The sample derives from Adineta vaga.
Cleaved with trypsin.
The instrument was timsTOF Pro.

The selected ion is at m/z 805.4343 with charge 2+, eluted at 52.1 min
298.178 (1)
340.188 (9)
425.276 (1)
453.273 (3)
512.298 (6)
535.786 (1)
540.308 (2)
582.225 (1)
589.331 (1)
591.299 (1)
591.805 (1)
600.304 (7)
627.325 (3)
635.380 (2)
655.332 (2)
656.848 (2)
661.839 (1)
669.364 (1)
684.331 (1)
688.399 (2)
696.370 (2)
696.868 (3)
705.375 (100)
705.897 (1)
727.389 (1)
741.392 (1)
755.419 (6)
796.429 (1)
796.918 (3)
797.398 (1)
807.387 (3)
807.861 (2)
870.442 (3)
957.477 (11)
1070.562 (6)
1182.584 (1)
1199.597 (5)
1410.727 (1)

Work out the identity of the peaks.
512.298 is y4, 627.325 is y5, 755.419 is y6, 870.442 is y7, 957.477 is y8, 1070.562 is y9, 535.786 is y9²⁺, 1199.597 is y10, 600.304 is y10²⁺, 656.848 is y11²⁺, 705.375 is y12²⁺, 298.178 is b3, 540.308 is b5, 1182.584 is y10-NH3, 591.299 is y10-H2O²⁺, 696.370 is y12-H2O²⁺, 696.868 is y12-NH3²⁺, 635.380 is b6-H2O, 796.429 is precursor-H2O²⁺, 796.918 is precursor-NH3²⁺, 340.188 is internal-PIE, 453.273 is internal-IPIE, 655.332 is internal-PIELSD, 591.805 is y10-H2O²⁺ isotope

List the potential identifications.
  SIPIELSDKDSLHR | very strong

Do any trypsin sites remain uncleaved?
1 missed: after K9.